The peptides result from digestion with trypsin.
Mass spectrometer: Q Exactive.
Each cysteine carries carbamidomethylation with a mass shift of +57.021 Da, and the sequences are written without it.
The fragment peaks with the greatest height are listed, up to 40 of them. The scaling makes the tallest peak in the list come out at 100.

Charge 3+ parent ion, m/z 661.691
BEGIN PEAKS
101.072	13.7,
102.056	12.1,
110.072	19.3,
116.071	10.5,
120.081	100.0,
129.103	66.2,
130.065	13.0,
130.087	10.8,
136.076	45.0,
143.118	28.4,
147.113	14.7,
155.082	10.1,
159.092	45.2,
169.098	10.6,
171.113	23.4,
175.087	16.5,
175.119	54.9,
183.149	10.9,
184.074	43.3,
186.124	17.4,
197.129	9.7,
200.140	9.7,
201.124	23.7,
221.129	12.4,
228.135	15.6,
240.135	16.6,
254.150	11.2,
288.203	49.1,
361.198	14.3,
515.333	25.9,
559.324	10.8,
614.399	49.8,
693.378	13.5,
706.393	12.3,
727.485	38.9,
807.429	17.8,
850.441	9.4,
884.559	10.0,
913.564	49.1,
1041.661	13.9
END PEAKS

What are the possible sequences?
LGLNNDDAEKWIVNLIR
Assignment confidence: secure

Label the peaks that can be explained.
175.12 = y1 | 288.20 = y2 | 515.33 = y4 | 614.40 = y5 | 727.49 = y6 | 913.56 = y7 | 1041.66 = y8 | 850.44 = y14^2 | 171.11 = b2 | 143.12 = a2 | 102.06 = imm E | 159.09 = imm W